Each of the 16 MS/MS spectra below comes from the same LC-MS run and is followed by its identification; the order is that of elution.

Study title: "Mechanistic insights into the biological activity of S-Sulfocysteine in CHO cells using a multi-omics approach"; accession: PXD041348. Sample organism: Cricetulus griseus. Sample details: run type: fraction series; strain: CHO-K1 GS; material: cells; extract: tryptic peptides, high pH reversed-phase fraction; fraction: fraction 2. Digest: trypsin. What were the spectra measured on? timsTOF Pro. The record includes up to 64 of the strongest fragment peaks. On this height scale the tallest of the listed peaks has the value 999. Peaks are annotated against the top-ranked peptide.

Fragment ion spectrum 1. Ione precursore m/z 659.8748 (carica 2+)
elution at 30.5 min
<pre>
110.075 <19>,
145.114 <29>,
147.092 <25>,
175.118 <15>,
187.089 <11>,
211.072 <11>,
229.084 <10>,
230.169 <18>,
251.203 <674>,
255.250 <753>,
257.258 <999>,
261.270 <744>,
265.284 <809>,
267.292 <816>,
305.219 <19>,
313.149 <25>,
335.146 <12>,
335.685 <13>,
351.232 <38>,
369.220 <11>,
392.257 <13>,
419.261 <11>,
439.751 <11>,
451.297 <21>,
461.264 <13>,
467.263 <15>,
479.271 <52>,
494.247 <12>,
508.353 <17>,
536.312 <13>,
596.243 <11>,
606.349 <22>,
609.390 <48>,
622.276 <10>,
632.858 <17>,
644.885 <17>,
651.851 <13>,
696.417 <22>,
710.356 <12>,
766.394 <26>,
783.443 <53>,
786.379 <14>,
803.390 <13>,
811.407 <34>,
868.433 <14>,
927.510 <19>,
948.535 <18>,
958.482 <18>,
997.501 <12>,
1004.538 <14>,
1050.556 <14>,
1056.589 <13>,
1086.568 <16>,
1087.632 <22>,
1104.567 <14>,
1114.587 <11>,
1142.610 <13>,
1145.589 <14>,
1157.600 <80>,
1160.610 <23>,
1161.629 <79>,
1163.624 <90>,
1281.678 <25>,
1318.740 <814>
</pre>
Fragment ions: 1318.74 precursor, 783.44 y5, 479.27 b2, 609.39 y3, 811.41 b6, 696.42 y4, 927.51 y7, 868.43 b7, 461.26 b2-H2O, 710.36 b5
Top candidate: (tmtpro)-SSGSSTGK(tmtpro) (high)

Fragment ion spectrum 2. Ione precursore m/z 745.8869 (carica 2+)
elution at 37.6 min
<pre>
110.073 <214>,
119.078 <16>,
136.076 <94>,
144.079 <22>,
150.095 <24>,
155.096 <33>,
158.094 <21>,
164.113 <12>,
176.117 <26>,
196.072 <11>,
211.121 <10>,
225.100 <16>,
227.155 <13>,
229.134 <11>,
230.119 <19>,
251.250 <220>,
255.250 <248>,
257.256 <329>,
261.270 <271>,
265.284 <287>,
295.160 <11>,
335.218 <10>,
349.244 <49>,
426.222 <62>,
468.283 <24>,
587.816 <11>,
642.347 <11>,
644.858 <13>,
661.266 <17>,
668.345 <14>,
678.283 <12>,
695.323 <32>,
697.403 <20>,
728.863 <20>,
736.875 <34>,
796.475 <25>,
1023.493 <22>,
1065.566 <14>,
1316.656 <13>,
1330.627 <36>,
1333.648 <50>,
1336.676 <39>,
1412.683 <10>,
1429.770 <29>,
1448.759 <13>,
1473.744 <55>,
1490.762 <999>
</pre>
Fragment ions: 1490.76 precursor, 110.07 immonium H, 136.08 immonium Y, 426.22 y3, 736.88 precursor-H2O^2, 695.32 y6, 468.28 b1, 1023.49 y9, 158.09 y1-NH3, 1065.57 b7, 1316.66 b9, 678.28 y6-NH3
Top candidate: (tmtpro)-YTQVGPDHNR (high)

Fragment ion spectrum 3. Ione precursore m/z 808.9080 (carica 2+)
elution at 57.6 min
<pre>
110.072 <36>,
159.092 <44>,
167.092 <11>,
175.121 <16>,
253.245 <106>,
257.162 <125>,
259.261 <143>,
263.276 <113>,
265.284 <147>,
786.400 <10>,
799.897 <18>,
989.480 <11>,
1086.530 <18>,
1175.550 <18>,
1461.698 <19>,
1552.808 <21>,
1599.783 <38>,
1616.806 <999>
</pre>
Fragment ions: 1616.81 precursor, 159.09 immonium W, 110.07 immonium H, 1086.53 b7, 1175.55 y10, 799.90 precursor-H2O^2, 175.12 y1, 989.48 y8, 786.40 b5
Top candidate: (tmtpro)-HGESAWNLENR (high)

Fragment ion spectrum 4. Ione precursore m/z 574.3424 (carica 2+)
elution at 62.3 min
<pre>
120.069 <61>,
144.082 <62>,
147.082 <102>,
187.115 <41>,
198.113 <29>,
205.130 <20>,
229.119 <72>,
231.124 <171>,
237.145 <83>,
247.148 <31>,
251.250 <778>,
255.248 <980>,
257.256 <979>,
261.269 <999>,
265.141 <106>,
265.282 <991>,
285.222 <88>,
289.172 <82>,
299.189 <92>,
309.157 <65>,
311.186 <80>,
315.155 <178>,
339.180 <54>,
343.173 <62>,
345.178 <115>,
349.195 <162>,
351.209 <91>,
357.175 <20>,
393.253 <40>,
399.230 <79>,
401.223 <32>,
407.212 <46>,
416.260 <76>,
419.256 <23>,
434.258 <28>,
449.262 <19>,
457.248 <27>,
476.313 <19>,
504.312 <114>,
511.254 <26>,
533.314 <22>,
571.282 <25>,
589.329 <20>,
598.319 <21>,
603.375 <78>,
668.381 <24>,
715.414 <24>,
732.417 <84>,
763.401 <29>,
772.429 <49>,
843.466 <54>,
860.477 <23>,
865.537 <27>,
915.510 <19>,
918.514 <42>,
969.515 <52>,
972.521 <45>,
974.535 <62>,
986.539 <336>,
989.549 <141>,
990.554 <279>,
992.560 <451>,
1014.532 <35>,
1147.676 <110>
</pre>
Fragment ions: 504.31 b3, 1147.68 precursor, 732.42 b5, 399.23 y3-NH3, 603.38 b4, 416.26 y3, 772.43 y7, 715.41 y6, 860.48 b6, 476.31 a3
Top candidate: (tmtpro)-AGAVEQLR (high)

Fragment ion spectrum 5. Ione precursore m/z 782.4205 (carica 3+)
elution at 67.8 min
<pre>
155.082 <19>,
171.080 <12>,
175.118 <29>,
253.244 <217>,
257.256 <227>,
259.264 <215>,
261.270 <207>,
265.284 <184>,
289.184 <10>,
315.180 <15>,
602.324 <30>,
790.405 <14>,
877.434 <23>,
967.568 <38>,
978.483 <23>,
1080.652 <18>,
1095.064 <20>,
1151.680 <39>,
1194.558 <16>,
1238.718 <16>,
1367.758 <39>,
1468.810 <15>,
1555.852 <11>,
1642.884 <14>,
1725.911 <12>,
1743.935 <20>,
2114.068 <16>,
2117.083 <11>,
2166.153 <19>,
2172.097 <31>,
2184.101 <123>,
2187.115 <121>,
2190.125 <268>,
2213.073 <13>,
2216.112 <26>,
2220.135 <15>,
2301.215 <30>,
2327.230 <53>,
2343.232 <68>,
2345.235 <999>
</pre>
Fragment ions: 2345.24 precursor, 1367.76 b7, 1151.68 b5, 967.57 b3, 602.32 y6, 175.12 y1, 978.48 y10, 877.43 y9, 1743.94 b11, 1080.65 b4, 1238.72 b6, 1194.56 y12, 1468.81 b8, 790.41 y8, 1642.88 b10, 1725.91 b11-H2O, 1555.85 b9
Top candidate: (tmtpro)-K(tmtpro)DDLASETSSTPGTATR (high)

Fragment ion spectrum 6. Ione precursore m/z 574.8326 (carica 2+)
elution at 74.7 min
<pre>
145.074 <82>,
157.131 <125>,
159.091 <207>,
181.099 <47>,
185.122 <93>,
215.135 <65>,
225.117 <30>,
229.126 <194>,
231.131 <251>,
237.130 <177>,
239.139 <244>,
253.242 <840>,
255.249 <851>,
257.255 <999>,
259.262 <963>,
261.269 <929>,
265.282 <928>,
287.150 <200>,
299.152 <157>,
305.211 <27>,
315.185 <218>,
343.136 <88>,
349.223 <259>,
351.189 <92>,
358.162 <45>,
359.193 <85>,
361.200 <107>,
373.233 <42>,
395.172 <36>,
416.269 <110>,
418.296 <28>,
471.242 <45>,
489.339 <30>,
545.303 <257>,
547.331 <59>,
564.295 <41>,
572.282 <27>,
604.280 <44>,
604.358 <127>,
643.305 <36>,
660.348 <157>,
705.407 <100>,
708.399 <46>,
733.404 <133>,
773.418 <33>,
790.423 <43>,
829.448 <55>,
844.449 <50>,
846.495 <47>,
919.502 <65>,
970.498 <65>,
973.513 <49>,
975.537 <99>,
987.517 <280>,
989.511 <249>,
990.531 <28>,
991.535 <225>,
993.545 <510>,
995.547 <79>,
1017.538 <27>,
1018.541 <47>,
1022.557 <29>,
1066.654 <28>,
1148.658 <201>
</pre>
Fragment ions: 545.30 y4, 1148.66 precursor, 733.40 b4, 604.36 b3, 416.27 y3, 846.50 b5, 643.31 y5-NH3, 773.42 y6, 489.34 b2
Top candidate: (tmtpro)-ALDELQR (high)

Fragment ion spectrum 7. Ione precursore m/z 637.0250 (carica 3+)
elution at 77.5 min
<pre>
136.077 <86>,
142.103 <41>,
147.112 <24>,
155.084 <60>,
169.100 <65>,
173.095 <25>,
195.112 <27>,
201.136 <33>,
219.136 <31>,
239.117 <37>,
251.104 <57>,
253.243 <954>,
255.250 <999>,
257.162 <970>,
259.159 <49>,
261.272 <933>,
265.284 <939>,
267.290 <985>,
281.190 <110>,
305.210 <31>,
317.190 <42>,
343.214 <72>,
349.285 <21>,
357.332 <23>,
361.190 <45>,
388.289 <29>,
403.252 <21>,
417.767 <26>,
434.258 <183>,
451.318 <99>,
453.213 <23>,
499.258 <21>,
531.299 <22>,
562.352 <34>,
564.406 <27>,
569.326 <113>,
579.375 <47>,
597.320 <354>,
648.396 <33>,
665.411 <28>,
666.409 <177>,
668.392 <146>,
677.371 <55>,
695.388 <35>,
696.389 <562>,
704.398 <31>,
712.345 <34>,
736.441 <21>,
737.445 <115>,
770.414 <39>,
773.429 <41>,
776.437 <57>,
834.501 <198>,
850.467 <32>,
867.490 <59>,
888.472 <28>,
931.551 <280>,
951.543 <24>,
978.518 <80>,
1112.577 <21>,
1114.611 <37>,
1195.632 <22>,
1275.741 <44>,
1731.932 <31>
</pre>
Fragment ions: 696.39 b3, 597.32 b2, 931.55 y6, 834.50 y5, 434.26 b1, 666.41 y3, 668.39 a3, 737.45 y4, 569.33 a2, 451.32 y1, 136.08 immonium Y, 978.52 b6, 579.38 y2, 562.35 y2-NH3, 648.40 y3-H2O, 850.47 b5
Top candidate: (tmtpro)-EYVPGQPPASQK(tmtpro) (very high)

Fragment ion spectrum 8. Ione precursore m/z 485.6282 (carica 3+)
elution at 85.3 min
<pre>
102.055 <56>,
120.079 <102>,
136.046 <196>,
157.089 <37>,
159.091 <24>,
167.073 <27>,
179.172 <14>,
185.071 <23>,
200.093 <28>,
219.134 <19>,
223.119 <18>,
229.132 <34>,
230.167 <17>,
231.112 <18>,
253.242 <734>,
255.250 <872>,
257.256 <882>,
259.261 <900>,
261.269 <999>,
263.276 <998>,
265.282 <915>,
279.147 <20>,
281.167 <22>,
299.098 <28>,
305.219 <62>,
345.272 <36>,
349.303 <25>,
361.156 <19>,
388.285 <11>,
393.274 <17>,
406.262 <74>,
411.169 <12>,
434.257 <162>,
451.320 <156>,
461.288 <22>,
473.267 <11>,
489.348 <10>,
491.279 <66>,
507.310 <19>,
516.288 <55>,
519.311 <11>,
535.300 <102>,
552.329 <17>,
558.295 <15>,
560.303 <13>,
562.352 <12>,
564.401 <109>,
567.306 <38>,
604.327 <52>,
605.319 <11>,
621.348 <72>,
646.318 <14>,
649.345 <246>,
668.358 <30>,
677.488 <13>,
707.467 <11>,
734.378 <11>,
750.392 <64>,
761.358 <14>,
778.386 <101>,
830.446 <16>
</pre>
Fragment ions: 649.35 b3, 434.26 b1, 451.32 y1, 564.40 y2, 535.30 b2, 778.39 b4, 406.26 a1, 621.35 a3, 750.39 a4, 102.06 immonium E, 507.31 a2, 761.36 b4-NH3, 677.49 y3
Top candidate: (tmtpro)-ETNELLK(tmtpro) (high)

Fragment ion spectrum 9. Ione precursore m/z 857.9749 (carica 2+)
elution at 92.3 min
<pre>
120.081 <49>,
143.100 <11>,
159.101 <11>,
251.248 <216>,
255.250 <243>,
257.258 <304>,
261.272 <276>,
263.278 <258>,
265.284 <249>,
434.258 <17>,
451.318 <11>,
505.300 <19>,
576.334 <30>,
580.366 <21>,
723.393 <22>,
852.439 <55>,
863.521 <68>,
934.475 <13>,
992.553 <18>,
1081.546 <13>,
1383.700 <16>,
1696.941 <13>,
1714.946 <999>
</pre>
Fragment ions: 1714.95 precursor, 863.52 y5, 852.44 b5, 120.08 immonium F, 576.33 b3, 723.39 b4, 580.37 y2, 505.30 b2, 992.55 y6, 434.26 b1, 451.32 y1
Top candidate: (tmtpro)-EAAFEPSVEK(tmtpro) (high)

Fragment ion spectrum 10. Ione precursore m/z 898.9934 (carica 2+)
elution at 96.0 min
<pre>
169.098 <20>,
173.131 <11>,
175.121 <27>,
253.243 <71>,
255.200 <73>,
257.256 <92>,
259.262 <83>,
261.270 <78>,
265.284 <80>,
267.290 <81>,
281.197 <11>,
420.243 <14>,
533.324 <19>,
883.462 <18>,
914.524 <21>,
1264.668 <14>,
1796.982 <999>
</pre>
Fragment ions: 1796.98 precursor, 175.12 y1, 914.52 b7, 533.32 b2, 883.46 y9, 1264.67 y14, 420.24 b1
Top candidate: (tmtpro)-DLPAAAAPAGPDSLAR (high)

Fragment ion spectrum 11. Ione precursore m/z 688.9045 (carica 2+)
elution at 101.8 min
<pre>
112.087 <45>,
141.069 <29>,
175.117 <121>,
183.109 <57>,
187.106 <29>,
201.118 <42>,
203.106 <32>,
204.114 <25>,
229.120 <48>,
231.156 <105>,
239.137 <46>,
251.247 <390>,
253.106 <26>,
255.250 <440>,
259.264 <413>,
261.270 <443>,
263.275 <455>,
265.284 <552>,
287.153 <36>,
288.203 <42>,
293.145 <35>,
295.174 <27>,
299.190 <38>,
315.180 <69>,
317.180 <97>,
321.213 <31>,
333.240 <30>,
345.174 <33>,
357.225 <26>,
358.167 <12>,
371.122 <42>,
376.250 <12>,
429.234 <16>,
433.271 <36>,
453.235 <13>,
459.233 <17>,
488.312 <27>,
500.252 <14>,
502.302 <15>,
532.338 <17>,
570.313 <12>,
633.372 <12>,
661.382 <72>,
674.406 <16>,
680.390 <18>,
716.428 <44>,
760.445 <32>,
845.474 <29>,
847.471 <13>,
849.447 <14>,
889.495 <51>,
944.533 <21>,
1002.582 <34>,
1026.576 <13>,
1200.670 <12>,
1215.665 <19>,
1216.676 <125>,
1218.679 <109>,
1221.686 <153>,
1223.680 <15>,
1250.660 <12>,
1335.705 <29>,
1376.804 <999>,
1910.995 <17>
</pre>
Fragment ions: 1376.80 precursor, 175.12 y1, 661.38 b3, 889.50 b5, 112.09 immonium R-NH3, 716.43 y6, 433.27 b1, 1002.58 b6, 760.45 b4, 845.47 y7, 488.31 y4, 357.23 y3-H2O, 944.53 y8, 680.39 precursor-NH3^2, 532.34 b2
Top candidate: (tmtpro)-QVEVELLSR (high)

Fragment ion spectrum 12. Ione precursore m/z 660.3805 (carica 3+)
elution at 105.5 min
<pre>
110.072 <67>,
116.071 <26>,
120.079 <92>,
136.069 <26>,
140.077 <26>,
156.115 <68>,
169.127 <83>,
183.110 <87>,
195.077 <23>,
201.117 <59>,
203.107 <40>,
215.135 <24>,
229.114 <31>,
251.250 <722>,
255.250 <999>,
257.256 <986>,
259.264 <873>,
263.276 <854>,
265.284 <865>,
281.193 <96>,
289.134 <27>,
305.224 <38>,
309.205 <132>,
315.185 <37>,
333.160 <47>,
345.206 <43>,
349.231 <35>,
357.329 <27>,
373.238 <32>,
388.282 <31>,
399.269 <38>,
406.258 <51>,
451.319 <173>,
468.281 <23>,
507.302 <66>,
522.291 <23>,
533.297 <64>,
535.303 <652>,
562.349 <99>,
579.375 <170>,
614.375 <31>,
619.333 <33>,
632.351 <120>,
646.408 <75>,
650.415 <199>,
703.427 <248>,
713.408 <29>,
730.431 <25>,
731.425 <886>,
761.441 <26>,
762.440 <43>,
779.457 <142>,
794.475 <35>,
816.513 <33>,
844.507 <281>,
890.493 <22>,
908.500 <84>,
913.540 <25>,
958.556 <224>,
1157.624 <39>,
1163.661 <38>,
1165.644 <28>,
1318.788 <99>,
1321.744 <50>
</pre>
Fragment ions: 731.43 b4, 535.30 b2, 844.51 b5, 703.43 a4, 958.56 b6, 650.42 y3, 451.32 y1, 579.38 y2, 779.46 y4, 632.35 b3, 562.35 y2-NH3, 908.50 y5, 406.26 b1, 816.51 a5, 713.41 b4-H2O, 761.44 y4-H2O, 890.49 y5-H2O
Top candidate: (tmtpro)-TEPVLNIEEAQK(tmtpro) (very high)

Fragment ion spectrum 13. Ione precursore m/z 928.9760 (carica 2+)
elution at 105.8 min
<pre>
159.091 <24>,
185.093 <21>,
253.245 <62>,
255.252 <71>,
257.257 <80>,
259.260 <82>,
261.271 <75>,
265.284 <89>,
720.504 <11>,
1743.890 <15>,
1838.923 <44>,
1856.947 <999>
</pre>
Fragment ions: 1856.95 precursor, 159.09 immonium W, 185.09 b2, 1743.89 y12, 720.50 y3
Top candidate: (ac)-AAGTSNYWEDLRK(tmtpro) (high)

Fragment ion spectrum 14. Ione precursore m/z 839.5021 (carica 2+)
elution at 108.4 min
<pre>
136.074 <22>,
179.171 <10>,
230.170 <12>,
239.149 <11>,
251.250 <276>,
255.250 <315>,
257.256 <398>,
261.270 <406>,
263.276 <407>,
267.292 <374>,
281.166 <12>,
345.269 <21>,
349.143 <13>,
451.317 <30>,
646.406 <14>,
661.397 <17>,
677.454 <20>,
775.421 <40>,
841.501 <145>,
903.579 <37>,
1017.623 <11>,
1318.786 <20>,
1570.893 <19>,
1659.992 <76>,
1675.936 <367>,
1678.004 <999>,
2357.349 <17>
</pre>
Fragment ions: 1678.00 precursor, 775.42 b4, 903.58 y5, 451.32 y1, 1017.62 y6
Top candidate: (tmtpro)-QDLNPELLK(tmtpro) (high)

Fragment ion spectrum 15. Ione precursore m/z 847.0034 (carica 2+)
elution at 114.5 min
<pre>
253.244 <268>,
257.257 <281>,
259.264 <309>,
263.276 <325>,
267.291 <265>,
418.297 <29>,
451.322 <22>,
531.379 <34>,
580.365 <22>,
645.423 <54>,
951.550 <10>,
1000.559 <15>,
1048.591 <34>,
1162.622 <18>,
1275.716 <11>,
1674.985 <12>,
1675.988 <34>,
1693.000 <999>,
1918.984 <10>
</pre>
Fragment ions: 1693.00 precursor, 645.42 b3, 1048.59 y6, 531.38 b2, 418.30 b1, 451.32 y1, 580.37 y2, 1162.62 y7, 1000.56 b6, 1275.72 y8, 951.55 y5
Top candidate: (tmtpro)-ILNPEEIEK(tmtpro) (high)

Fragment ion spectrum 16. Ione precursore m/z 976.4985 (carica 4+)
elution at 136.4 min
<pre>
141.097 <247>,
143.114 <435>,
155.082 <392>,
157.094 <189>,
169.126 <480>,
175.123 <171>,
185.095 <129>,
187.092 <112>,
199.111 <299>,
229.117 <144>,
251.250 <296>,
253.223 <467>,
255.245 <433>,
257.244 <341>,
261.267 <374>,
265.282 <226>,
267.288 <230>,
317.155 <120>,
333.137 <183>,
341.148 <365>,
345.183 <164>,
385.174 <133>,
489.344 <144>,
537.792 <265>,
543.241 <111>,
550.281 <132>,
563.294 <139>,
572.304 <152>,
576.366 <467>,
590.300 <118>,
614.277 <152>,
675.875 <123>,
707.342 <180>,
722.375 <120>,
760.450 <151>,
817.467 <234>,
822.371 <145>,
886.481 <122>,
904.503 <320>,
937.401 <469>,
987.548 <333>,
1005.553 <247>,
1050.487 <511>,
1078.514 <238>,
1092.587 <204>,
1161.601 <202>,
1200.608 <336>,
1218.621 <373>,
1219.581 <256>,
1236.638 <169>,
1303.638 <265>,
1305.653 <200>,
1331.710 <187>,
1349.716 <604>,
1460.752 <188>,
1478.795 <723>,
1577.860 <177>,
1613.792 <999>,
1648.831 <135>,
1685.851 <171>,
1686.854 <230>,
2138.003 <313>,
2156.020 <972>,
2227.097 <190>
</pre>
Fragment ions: 1613.79 y16, 2156.02 y22, 1349.72 b12, 1050.49 y9, 937.40 y8, 576.37 b3, 155.08 internal-GP, 1218.62 b11-H2O, 987.55 b8-H2O, 904.50 b7, 2138.00 y22-H2O, 1303.64 y12, 1005.55 b8, 1078.51 y22^2, 817.47 b6, 1092.59 b9, 1161.60 b10-H2O, 1460.75 b13-H2O, 1331.71 b12-H2O, 333.14 internal-SGST, 707.34 y6, 1236.64 b11, 760.45 b5, 822.37 y7, 229.12 internal-EV, 385.17 internal-PEGT, 886.48 b7-H2O, 543.24 internal-PEGTSA
Top candidate: (tmtpro)-LASPSGSTSSGLEVVAPEGTSAPVGGPGVLDDSATIC(cam)R (very high)